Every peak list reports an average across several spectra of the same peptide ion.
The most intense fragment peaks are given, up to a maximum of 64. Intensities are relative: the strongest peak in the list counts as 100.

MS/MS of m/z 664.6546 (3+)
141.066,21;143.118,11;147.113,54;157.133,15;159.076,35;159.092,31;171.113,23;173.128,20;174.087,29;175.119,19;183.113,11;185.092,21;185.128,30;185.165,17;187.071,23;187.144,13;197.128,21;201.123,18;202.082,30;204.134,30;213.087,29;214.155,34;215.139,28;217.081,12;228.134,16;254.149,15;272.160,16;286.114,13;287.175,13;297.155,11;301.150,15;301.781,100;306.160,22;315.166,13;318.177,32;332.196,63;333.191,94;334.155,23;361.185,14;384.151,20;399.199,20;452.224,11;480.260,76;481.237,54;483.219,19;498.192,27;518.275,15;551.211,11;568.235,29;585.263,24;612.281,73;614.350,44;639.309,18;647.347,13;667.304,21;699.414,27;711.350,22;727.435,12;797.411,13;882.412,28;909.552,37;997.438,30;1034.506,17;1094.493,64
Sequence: GENGNLVITPDGNVMYNGK, 0.99
Modifications: none
Chemical formula: C84H134N24O30S
Theoretical neutral mass: 1990.9418 Da
Cleavages seen: 12 of 18
Source protein: Uncharacterized protein YggN (yggN, P0ADS9)
Residues: 43-61
Taxon: Escherichia coli
Residues the ladder does not order: G1-E2, N3-L6, V7-I8, G12-N13
Peak labels:
612.281 y5
1094.493 y10
481.237 y4
147.113 y1
159.076 a2
318.177 y3
997.438 y9
204.134 y2
568.235 b6-NH3
882.412 y8
585.263 b6
187.071 b2
711.350 y6
667.304 b7-NH3
399.199 NGNL internal
384.151 PDGN internal
483.219 PDGNV internal
301.150 y3-NH3
797.411 b8
286.114 NGN internal

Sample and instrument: Sample organism: Escherichia coli. Fragmentation mode: HCD.